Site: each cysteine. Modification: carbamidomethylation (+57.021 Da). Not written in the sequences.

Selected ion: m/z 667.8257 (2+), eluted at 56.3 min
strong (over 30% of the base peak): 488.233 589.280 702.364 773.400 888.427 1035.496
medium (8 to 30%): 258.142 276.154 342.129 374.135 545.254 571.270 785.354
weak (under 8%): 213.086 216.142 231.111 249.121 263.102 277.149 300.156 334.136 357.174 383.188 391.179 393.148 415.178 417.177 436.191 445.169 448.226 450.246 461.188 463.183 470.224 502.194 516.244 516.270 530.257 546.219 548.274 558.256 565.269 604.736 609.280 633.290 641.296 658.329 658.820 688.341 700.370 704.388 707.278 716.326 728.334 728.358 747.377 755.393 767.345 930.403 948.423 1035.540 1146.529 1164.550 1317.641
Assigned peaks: 276.154 is y2 +EK, 391.179 is y3 +D, 488.233 is y4 +P, 589.280 is y5 +T, 702.364 is y6 +I, 773.400 is y7 +A, 888.427 is y8 +D, 1035.496 is y9 +F, 300.156 is b3 +GIE, 633.290 is b6 +FDA, 258.142 is y2-H2O, 470.224 is y4-H2O, 571.270 is y5-H2O, 755.393 is y7-H2O, 1146.529 is y10-H2O, 728.358 is b7-H2O, 658.820 is parent-H2O 2+, 213.086 is internal PD, 263.102 is internal FD, 334.136 is internal FDA, 342.129 is internal PDE, 463.183 is internal EFDA
Likeliest peptide: GIEFDAITPDEK
Est. probability: 99%
Mods: none | Molecular formula: C59H91N13O22 | Theoretical neutral mass: 1333.6402 Da | Precursor error: -2.5 ppm | Share of listed intensity explained: 74% | Bond coverage: 8 of 11 | Precursor neutral mass: 1333.637 Da | Order not shown by the fragments: G1-E3, E11-K12

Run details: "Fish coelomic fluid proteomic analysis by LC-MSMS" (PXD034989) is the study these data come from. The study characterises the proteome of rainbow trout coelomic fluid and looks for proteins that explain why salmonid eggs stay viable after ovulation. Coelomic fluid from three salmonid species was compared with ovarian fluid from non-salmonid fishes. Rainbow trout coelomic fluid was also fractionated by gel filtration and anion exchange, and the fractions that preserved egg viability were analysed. The digesting enzyme was trypsin. The data come from timsTOF Pro.